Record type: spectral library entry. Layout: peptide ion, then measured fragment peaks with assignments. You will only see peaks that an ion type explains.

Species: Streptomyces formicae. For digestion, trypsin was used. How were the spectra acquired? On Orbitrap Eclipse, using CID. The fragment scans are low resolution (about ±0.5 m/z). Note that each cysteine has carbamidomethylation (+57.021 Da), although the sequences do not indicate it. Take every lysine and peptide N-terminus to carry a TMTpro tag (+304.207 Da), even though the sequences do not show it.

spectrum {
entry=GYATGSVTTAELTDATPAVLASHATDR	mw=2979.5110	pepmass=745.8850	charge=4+
884.51|1000 [y17++] 712.89|930 [y14++] 763.88|915 [y15++] 1021.03|695 [y20++] 919.97|500 [y18++]
778.90|453 [b13++] 819.91|389 [y16++] 970.47|323 [y19++] 940.56|309 [b7] 823.41|237 [b6-H2O]
655.33|229 [y13++] 462.23|222 [y4] 841.47|137 [b6] 596.30|116 [b3] 1041.59|103 [b8]
1142.56|99 [b9 or y23++] 871.95|91 [b15++] 421.22|78 [b6++] 810.90|75 [y16-H2O++]
}
Certainty: confident

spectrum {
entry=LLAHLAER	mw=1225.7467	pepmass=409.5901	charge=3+
370.23|1000 [b4++] 488.32|860 [y4] 602.43|827 [b3] 375.24|586 [y3] 313.14|546 [y5++]
531.44|226 [b2] 426.83|161 [b5++] 625.37|161 [y5] 603.42|136 [b3 iso1] 489.24|133 [y4 iso1]
526.83|119 [b7++] 348.70|111 [y6++] 418.31|97 [b1] 403.64|84 [parent-H2O+++] 175.11|70 [y1]
462.35|58 [b6++] 304.18|46 [y2] 532.38|38 [b2 iso1] 696.45|34 [y6] 626.37|29 [y5 iso1]
809.49|28 [y7]
}
Certainty: confident

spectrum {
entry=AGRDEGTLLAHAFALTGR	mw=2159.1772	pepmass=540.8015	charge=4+
476.01|1000 [b11+++] 499.68|935 [b12+++] 644.95|891 [b10++] 664.42|529 [y6] 735.48|344 [y7]
572.38|292 [b3-NH3 or b14+++] 517.39|280 [y5] 446.35|153 [y4] 609.35|124 [b9++] 665.42|102 [y6 iso1]
436.74|89 [y8++ or b6-H2O++] 736.49|86 [y7 iso1] 713.43|70 [b11++] 518.38|33 [y5 iso1] 447.28|25 [y4 iso1]
472.36|21 [y9++]
}
Certainty: confident

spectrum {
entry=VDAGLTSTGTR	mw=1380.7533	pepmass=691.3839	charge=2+
863.49|1000 [y9] 519.31|765 [b2] 978.53|436 [y10] 682.36|341 [parent-H2O++] 404.28|184 [b1]
864.49|130 [y9 iso1] 760.47|125 [b5] 622.34|87 [y6] 792.44|86 [y8] 1207.70|78 [b10]
861.54|78 [b6] 376.33|74 [a1] 590.40|67 [b3] 979.50|62 [y10 iso1] 1049.59|55 [b8]
647.42|54 [b4] 434.27|42 [y4] 948.57|39 [b7] 1031.56|39 [b8-H2O] 843.49|31 [b6-H2O]
930.58|30 [b7-H2O] 316.21|24 [y3-NH3] 520.30|24 [b2 iso1] 1106.56|23 [b9] 1208.63|21 [b10 iso1]
761.57|11 [b5 iso1]
}
Certainty: confident

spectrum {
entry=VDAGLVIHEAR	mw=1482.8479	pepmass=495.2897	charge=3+
625.34|1000 [y5] 760.48|961 [b5] 512.26|911 [y4] 647.42|625 [b4] 619.92|455 [b9++]
859.62|420 [b6] 483.27|415 [y9++] 313.16|383 [y5++] 477.94|348 [b7-H2O++] 362.75|341 [y6++]
519.32|323 [b2] 256.62|296 [y4++] 724.44|286 [y6] 761.43|285 [b5 iso1] 246.16|254 [y2]
375.19|252 [y3] 626.35|242 [y5 iso1] 430.30|222 [b6++] 555.32|214 [b8++] 380.71|146 [b5++]
860.56|115 [b6 iso1] 972.62|109 [b7] 648.40|99 [b4 iso1] 419.27|69 [y7++] 655.38|63 [b10++]
520.30|47 [b2 iso1] 590.32|43 [b3] 175.12|41 [y1] 725.27|37 [y6 iso1] 447.73|36 [y8++]
}
Certainty: confident